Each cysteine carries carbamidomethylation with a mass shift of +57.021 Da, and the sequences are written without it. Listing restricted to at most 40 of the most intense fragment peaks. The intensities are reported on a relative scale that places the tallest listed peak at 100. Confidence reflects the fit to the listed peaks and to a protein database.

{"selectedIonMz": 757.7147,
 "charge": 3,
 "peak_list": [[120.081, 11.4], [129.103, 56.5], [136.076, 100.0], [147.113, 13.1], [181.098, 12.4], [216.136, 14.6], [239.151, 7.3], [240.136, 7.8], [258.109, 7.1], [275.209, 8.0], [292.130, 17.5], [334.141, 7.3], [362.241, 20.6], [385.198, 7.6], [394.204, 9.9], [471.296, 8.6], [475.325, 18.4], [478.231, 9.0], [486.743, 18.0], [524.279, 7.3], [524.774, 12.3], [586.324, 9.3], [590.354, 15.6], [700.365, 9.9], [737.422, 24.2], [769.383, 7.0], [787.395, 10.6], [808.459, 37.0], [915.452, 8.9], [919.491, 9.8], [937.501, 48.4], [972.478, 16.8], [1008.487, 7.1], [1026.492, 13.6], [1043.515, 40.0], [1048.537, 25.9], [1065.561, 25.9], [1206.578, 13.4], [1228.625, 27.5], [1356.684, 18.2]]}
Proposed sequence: KQTIDNSQGAYQEAFDISKK
How sure: 0.99
Competing matches: n/a
PTMs: none | Precursor error: +1.9 ppm | Share of listed intensity explained: 97% | Bonds covered: 16 of 19 | From protein: 14-3-3 protein theta (YWHAQ, P27348) | Taxon: Homo sapiens | Measured neutral mass: 2270.122 Da
Peak labels:
120.08	imm. F
129.10	y1-H2O+
136.08	imm. Y
147.11	y1+
216.14	int. SK
239.15	b2-H2O+
240.14	b2-NH3+
258.11	int. QE
275.21	y2+
292.13	int. YQ
334.14	int. AFD
362.24	y3+
385.20	b7-H2O++
394.20	b7++
471.30	b4+
475.33	y4+
478.23	b9-NH3++
486.74	b9++
524.28	y9-H2O++
524.77	y9-NH3++
586.32	b5+
590.35	y5+
700.37	b6+
737.42	y6+
769.38	b7-H2O+
787.40	b7+
808.46	y7+
915.45	b8+
919.49	y8-H2O+
937.50	y8+
972.48	b9+
1026.49	b10-NH3+
1043.52	b10+
1048.54	y9-NH3+
1065.56	y9+
1206.58	b11+
1228.63	y10+
1356.68	y12+

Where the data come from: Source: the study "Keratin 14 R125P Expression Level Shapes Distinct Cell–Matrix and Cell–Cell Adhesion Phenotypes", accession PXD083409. The biological source of the sample is Homo sapiens. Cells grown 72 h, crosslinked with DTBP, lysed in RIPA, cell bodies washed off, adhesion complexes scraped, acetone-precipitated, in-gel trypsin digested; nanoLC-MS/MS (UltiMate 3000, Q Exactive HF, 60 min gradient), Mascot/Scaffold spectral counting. The sample: material: integrin adhesion complexes from keratinocytes; time: 72 h culture; extract: DTBP-crosslinked integrin adhesion complex isolation, in-gel trypsin digestion. Digested with trypsin. Mass spectrometer used: Q Exactive HF.